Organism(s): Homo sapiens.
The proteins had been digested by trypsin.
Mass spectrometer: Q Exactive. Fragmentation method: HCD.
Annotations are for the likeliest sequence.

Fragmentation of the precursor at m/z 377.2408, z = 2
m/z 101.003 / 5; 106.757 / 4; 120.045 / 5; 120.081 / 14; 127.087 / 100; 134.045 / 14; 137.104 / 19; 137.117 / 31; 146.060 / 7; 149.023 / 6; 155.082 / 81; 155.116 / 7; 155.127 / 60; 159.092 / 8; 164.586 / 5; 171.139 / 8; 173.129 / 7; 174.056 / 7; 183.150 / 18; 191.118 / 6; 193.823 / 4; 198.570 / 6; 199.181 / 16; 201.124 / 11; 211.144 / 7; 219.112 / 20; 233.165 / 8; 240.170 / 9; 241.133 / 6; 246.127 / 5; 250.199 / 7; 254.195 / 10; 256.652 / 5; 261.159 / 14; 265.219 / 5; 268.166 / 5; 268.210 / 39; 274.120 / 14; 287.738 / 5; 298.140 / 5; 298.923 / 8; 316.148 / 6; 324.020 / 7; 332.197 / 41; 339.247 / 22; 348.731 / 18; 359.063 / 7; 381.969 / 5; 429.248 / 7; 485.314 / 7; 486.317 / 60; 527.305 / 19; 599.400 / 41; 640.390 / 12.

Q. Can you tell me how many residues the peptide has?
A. Residue count: 7.

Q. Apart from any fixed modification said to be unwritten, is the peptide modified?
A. Yes (a heavy SILAC label on K7).

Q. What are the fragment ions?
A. {"155.127": "y1", "268.210": "y2", "339.247": "y3", "486.317": "y4", "599.400": "y5", "348.731": "y6^2", "155.082": "b2", "268.166": "b3", "137.117": "y1-H2O", "250.199": "y2-H2O", "127.087": "a2", "240.170": "a3", "183.150": "internal PI-CO", "191.118": "internal FA-CO", "211.144": "internal PI", "219.112": "internal FA", "233.165": "internal IF-CO", "261.159": "internal IF", "332.197": "internal IFA", "429.248": "internal PIFA", "120.081": "Imm-F"}

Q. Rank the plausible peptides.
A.
1) GPIFALK[Label:13C(6)15N(2)] (prob. 99%)

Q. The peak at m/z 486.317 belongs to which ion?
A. Peak at m/z 486.317, assigned y4: the last 4 residues (FALK), charge 1+.